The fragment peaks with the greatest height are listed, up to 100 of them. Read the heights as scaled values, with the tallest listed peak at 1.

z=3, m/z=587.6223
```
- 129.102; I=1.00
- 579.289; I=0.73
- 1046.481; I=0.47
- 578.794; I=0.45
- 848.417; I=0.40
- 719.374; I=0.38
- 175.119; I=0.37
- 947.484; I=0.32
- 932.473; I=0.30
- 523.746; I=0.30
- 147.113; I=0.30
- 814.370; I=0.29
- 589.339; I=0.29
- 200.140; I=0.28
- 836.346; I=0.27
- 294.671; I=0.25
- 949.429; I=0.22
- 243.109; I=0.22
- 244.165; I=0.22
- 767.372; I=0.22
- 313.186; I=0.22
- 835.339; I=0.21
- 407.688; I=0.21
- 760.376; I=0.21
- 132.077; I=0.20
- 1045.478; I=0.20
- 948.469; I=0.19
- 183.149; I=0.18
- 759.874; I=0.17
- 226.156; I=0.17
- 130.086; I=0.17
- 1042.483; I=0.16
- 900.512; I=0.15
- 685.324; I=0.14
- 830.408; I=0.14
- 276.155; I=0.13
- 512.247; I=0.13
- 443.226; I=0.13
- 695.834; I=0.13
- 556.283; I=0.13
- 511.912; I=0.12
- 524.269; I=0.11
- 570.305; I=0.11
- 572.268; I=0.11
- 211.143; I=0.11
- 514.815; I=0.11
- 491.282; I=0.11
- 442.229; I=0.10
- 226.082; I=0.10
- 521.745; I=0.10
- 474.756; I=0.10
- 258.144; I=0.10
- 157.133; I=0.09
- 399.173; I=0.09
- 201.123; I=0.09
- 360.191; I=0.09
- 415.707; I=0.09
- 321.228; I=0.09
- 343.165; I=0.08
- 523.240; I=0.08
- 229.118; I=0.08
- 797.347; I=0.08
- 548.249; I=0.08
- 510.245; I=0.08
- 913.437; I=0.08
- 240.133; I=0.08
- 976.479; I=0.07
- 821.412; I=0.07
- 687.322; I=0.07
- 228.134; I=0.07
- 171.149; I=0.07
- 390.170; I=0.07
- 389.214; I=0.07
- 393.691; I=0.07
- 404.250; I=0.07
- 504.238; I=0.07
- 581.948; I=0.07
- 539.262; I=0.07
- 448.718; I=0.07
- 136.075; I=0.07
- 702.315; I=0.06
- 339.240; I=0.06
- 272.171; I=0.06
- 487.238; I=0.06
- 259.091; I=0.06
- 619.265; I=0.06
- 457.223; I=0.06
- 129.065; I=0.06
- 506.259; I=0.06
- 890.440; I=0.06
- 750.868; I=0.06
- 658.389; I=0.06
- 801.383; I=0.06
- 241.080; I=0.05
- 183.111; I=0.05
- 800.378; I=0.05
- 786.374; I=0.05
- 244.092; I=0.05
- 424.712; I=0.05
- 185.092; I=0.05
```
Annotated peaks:
147.11  y1
276.16  y2
404.25  y3
491.28  y4
294.67  y5^2
719.37  y6
360.19  y6^2
848.42  y7
424.71  y7^2
947.48  y8
695.83  y12^2
759.87  y13^2
243.11  b2
556.28  b5
685.32  b6
343.17  b6^2
814.37  b7
407.69  b7^2
913.44  b8
457.22  b8^2
1042.48  b9
521.75  b9^2
129.10  y1-H2O
130.09  y1-NH3
258.14  y2-H2O
830.41  y7-H2O
415.71  y7-H2O^2
687.32  y12-NH3^2
750.87  y13-H2O^2
226.08  b2-NH3
539.26  b5-NH3
797.35  b7-NH3
399.17  b7-NH3^2
786.37  a7
581.95  precursor-NH3^3
313.19  int PSK
442.23  int PSKE
443.23  int KGQE
760.38  y13^2 13C
Candidates:
1. NQKGQEEVEMPSKEK: very strong, 99%
Modified residues: none | Calculated mass: 1759.8411 Da | Precursor error: +2.3 ppm | Protein match: Protein RRP5 homolog (PDCD11, Q14690) | Position in protein: 1443-1457

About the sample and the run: The study's record names Homo sapiens and Mus musculus. Enzyme used for proteolysis: trypsin. Mass spectrometer: Q Exactive.